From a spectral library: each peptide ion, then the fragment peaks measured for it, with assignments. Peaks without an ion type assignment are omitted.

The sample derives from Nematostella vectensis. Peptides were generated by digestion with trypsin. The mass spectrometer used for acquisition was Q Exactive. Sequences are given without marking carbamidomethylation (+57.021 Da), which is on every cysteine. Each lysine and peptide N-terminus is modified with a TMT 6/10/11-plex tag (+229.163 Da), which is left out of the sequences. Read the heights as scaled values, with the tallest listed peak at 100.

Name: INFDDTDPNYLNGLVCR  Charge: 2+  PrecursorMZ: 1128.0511
230.169  100.00 tag ion,
1205.605  89.36 y10,
1050.490  56.01 b7,
343.253  40.72 b1,
315.258  36.84 a1,
834.416  27.10 b5,
457.295  26.10 b2,
175.118  23.16 y1,
719.390  23.07 b4,
318.122  14.33 y2-NH3,
212.102  11.83 int. PN,
136.075  10.13 immonium Y,
576.368  9.88 a3,
1188.582  7.43 y10-NH3,
604.321  7.15 y5,
375.165  7.03 int. PNY,
285.154  6.86 int. LNG,
335.148  6.83 y2,
604.365  6.67 b3,
718.362  6.30 y6,
1421.677  5.89 y12,
112.087  5.47 immonium R-NH3,
417.190  5.01 y3-NH3,
1261.584  5.00 b9,
935.463  4.87 b6,
1424.648  4.71 b10,
429.300  4.55 a2,
1032.481  4.48 b7-H2O,
1536.705  4.21 y13,
831.445  4.20 y7,
158.092  4.19 y1-NH3,
434.217  4.16 y3,
701.336  3.98 y6-NH3,
994.510  3.29 y8,
260.105  2.84 int. VC,
659.312  2.33 int. PNYLNG,
488.248  2.29 int. PNYL,
184.107  2.11 int. PN-CO,
172.070  2.04 int. NG,
547.300  2.03 y4,
133.042  2.02 immonium C(cam),
1091.524  1.96 y9-NH3
Conf.: 0.99

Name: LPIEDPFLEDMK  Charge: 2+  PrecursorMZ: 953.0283
230.169  100.00 tag ion,
343.253  72.36 b1,
1108.586  62.06 y7,
315.258  46.56 a1,
507.314  44.85 y2,
797.457  36.40 b5,
1562.791  24.77 y11,
376.274  15.50 y1,
183.148  14.28 int. PI-CO,
455.212  13.15 int. PIED,
622.341  13.13 y3,
751.382  11.76 y4,
864.466  8.81 y5,
211.143  7.69 int. PI,
1223.613  7.00 y8,
682.431  6.92 b4,
1352.654  5.39 y9,
553.389  5.07 b3,
1398.731  4.95 b10,
440.305  4.65 b2,
602.280  3.89 int. PFLED,
1011.534  3.88 y6,
525.394  3.65 a3,
340.185  3.62 int. PIE,
245.127  3.36 int. PF,
120.080  3.27 immonium F,
1041.577  2.81 b7,
217.132  2.56 int. PF-CO,
1090.577  2.38 y7-H2O,
654.437  2.07 a4,
1154.661  1.98 b8,
699.332  1.91 int. PIEDPF,
487.253  1.71 int. PFLE,
358.211  1.69 int. PFL,
358.159  1.57 int. IED,
1544.774  1.56 y11-H2O
Conf.: 0.99

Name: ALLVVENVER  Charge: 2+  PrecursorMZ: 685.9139
175.118  100.00 y1,
230.169  84.95 tag ion,
626.441  60.64 b4,
301.206  51.62 b1,
527.373  45.82 b3,
414.290  41.64 b2,
725.509  32.04 b5,
957.532  30.14 y8,
854.551  29.33 b6,
517.271  28.41 y4,
1070.617  28.28 y9,
273.211  26.06 a1,
968.594  23.20 b7,
844.448  21.76 y7,
745.382  15.98 y6,
102.055  14.27 immonium E,
229.117  11.13 int. VE,
158.092  11.09 y1-NH3,
386.295  9.47 a2,
112.087  9.43 immonium R-NH3,
287.134  9.36 y2-NH3,
201.123  8.72 int. VE-CO,
500.244  7.81 y4-NH3,
1196.693  7.40 b9,
646.313  6.83 y5,
343.160  6.45 int. VEN,
244.092  6.12 int. EN,
499.379  5.86 a3,
304.160  5.82 y2,
1067.660  5.47 b8
Conf.: 0.99

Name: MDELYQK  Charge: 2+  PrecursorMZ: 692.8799
230.169  100.00 tag ion,
476.236  51.51 b2,
605.278  40.38 b3,
376.274  34.84 y1,
718.361  34.20 b4,
667.395  25.76 y3,
504.332  25.27 y2,
881.424  25.12 b5,
909.520  19.82 y5,
361.209  18.75 b1,
780.478  15.88 y4,
1024.547  15.55 y6,
1009.482  14.29 b6,
333.214  13.28 a1,
577.283  11.32 a3,
690.366  8.09 a4,
853.429  7.57 a5,
136.075  5.39 immonium Y,
487.306  4.53 y2-NH3,
981.488  3.95 a6,
891.509  3.72 y5-H2O,
358.159  2.54 int. DEL,
245.076  2.47 int. DE,
486.323  1.76 y2-H2O,
1007.520  1.70 y6-NH3,
292.128  1.31 int. YQ,
359.247  1.22 y1-NH3
Conf.: 0.99

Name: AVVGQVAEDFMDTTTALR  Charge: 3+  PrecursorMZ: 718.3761
684.421  100.00 b5,
120.081  37.77 immonium F,
783.489  34.35 b6,
499.342  34.13 b3,
777.406  28.93 y7,
662.380  25.63 y6,
556.364  23.56 b4,
175.118  23.11 y1,
400.274  22.83 b2,
908.447  21.64 y8,
1055.515  13.85 y9,
201.086  13.46 int. AE,
1098.594  13.24 b9,
656.427  12.84 a5,
316.113  12.63 int. AED,
186.087  12.40 int. GQ,
1170.541  11.49 y10,
854.526  11.30 b7,
1299.583  8.03 y11,
561.333  7.72 y5,
460.286  7.24 y4,
301.206  7.16 b1,
245.076  6.53 int. ED,
235.107  6.23 int. DF-CO,
173.091  6.08 int. TA,
171.112  5.85 int. VA,
1370.622  5.65 y12,
359.239  5.16 y3,
101.071  5.15 immonium Q,
102.055  4.85 immonium E,
104.053  4.46 immonium M,
230.169  4.43 tag ion,
759.397  4.06 y7-H2O,
755.494  4.01 a6,
271.175  3.63 y2-NH3,
158.092  3.36 y1-NH3,
227.065  3.26 int. ED-H2O,
285.155  3.12 int. VGQ,
372.279  3.04 a2,
983.568  3.03 b8,
217.081  2.99 int. DT,
415.181  2.91 int. VAED,
1281.572  2.89 y11-H2O,
143.117  2.86 int. VA-CO,
263.101  2.57 int. DF,
342.212  2.45 y3-NH3,
300.154  2.31 int. VAE,
766.464  2.10 b6-NH3,
394.142  2.01 int. DFM,
644.370  1.94 y6-H2O,
890.435  1.72 y8-H2O,
247.074  1.66 int. MD,
298.102  1.55 int. AED-H2O,
273.211  1.54 a1,
1152.531  1.44 y10-H2O
Conf.: 0.99